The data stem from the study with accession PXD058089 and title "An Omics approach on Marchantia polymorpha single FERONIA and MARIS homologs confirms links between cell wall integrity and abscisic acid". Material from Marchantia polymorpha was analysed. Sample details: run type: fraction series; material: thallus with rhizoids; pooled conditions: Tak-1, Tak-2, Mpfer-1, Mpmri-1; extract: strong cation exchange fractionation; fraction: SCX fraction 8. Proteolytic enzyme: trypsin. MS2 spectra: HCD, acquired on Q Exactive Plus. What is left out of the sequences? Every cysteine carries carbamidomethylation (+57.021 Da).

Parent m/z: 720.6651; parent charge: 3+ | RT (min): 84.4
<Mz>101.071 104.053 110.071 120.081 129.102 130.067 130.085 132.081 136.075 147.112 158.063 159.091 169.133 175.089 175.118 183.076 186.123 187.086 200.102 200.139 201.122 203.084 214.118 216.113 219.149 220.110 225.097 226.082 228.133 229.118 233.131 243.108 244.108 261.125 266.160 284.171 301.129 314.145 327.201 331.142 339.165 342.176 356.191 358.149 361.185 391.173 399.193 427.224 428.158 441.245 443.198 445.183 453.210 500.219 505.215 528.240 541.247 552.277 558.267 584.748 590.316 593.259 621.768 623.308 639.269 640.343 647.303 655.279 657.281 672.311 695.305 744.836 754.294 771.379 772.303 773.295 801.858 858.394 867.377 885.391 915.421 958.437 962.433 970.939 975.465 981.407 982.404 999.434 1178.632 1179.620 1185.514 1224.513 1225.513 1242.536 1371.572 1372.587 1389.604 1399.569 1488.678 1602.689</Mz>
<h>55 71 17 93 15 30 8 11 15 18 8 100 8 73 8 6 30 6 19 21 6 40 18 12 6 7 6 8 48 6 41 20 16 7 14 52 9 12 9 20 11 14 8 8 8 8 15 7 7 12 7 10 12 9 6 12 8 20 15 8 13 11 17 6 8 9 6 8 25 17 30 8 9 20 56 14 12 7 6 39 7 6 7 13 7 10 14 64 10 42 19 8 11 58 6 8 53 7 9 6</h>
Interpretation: MAQNLNVFGWNLDEEDHK
Match probability: 99%
Formula: C94H138N26O31S; Error: -0.3 ppm; Explained intensity: 81%; Bond coverage: 16 of 17; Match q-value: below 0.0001; Measured neutral mass: 2158.973 Da
Assigned peaks:
147.112 y1
284.171 y2
399.193 y3
200.102 y3++
528.240 y4
657.281 y5
772.303 y6
885.391 y7
443.198 y7++
999.434 y8
500.219 y8++
1185.514 y9
593.259 y9++
1242.536 y10
621.768 y10++
1389.604 y11
695.305 y11++
1488.678 y12
744.836 y12++
801.858 y13++
858.394 y14++
915.421 y15++
203.084 b2
331.142 b3
445.183 b4
558.267 b5
672.311 b6
771.379 b7
975.465 b9
129.102 y1-H2O
130.085 y1-NH3
266.160 y2-H2O
639.269 y5-H2O
754.294 y6-H2O
867.377 y7-H2O
982.404 y8-NH3
584.748 y9-NH3++
1224.513 y10-H2O
1225.513 y10-NH3
1372.587 y11-NH3
970.939 y16-NH3++
428.158 b4-NH3
541.247 b5-NH3
655.279 b6-NH3
958.437 b9-NH3
175.089 a2
186.123 internal NV-CO
200.139 internal NL-CO
201.122 internal LD-CO
214.118 internal NV
216.113 internal GW-CO
228.133 internal NL
229.118 internal LD
243.108 internal QN
244.108 internal GW
301.129 internal WN
314.145 internal AQN
327.201 internal LNV
342.176 internal NLN
356.191 internal QNL
358.149 internal GWN
361.185 internal NVF
391.173 internal FGW
441.245 internal NLNV
505.215 internal FGWN
101.071 Q immonium
104.053 M immonium
110.071 H immonium
120.081 F immonium
159.091 W immonium